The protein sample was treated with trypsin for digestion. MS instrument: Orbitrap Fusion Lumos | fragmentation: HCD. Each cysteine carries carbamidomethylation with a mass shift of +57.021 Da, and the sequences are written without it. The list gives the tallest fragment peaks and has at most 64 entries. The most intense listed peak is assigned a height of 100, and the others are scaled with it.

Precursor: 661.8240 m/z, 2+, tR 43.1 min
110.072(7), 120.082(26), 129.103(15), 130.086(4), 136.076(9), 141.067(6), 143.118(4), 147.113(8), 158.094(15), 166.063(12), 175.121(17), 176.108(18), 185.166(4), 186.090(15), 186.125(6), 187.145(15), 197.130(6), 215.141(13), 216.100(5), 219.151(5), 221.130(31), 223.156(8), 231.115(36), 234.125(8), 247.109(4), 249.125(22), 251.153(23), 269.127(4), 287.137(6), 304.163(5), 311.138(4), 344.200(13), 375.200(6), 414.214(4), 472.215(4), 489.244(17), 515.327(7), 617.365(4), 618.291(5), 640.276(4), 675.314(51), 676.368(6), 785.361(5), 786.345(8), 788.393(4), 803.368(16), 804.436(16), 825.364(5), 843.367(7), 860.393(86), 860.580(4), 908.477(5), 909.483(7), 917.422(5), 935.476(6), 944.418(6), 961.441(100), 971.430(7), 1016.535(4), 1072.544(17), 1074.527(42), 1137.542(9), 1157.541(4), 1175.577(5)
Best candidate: FTLTGQGENAQ(+0.98)R
Probability correct: 0.99
Formula: C55H87N17O21
Precursor mass error: +5.4 ppm
Matched intensity: 68%
Backbone bonds with an ion: 11 of 11
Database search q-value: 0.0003
Observed mass: 1321.633 Da
What each peak is:
175.121: y(1)+
304.163: y(2)+
375.200: y(3)+
489.244: y(4)+
618.291: y(5)+
675.314: y(6)+
803.368: y(7)+
860.393: y(8)+
961.441: y(9)+
1074.527: y(10)+
1175.577: y(11)+
249.125: b(2)+
158.094: y(1)-NH3+
287.137: y(2)-NH3+
472.215: y(4)-NH3+
785.361: y(7)-H2O+
786.345: y(7)-NH3+
843.367: y(8)-NH3+
944.418: y(9)-NH3+
231.115: b(2)-H2O+
344.200: b(3)-H2O+
221.130: a(2)+
186.090: int. GQ
187.145: int. TL-CO
197.130: int. TL-H2O
215.141: int. TL
120.082: imm. F